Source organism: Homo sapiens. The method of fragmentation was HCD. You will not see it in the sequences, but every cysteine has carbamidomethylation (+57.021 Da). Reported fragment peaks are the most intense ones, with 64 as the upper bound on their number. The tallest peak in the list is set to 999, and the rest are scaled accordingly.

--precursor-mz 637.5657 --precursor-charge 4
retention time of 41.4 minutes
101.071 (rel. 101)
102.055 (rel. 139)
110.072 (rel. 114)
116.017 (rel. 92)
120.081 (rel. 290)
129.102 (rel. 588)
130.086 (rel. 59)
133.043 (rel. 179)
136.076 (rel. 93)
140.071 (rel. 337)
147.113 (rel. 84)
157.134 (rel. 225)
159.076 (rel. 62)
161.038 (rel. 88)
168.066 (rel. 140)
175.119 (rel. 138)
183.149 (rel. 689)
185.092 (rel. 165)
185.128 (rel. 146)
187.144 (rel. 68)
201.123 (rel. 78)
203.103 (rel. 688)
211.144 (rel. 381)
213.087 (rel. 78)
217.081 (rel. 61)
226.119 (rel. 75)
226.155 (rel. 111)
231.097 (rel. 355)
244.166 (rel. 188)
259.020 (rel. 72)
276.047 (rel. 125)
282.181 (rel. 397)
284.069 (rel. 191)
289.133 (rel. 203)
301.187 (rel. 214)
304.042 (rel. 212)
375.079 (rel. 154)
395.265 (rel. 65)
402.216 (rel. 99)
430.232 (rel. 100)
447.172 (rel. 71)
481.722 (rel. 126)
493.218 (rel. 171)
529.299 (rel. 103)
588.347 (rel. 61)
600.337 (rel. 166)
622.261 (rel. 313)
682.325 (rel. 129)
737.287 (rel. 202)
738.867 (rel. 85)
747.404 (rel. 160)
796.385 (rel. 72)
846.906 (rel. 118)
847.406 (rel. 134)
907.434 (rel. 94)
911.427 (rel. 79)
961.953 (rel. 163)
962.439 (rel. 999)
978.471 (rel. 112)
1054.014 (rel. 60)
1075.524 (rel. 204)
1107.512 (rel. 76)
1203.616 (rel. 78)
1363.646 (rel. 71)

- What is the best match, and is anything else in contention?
  TEPLALTETDICKLPKDEGTCR - 0.99

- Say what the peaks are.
  y1 175.119 | y4 493.218 | y5 622.261 | y6 737.287 | y7^3+ 289.133 | y8 962.439 | y8^2+ 481.722 | y9 1075.524 | y10 1203.616 | y11 1363.646 | y11^2+ 682.325 | y12^2+ 738.867 | y13^2+ 796.385 | y14^2+ 846.906 | y15^2+ 911.427 | y16^2+ 961.953 | y18^2+ 1054.014 | b2 231.097 | b2-H2O 213.087 | a2 203.103 | internal PLA 282.181 | internal PLAL 395.265 | internal ICK 402.216 | internal TETD 447.172 | immonium E 102.055 | immonium C(cam) 133.043 | y14^2+ 13C 847.406

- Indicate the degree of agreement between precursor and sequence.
  The calculated value is m/z 637.5662, and the resulting error is -0.8 ppm.

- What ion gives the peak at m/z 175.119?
  The peak at m/z 175.119 is y1: the last residue (R), charge 1+.

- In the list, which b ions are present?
  b2.

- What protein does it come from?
  Collagen alpha-3(VI) chain (COL6A3, P12111), residues 3101 to 3122.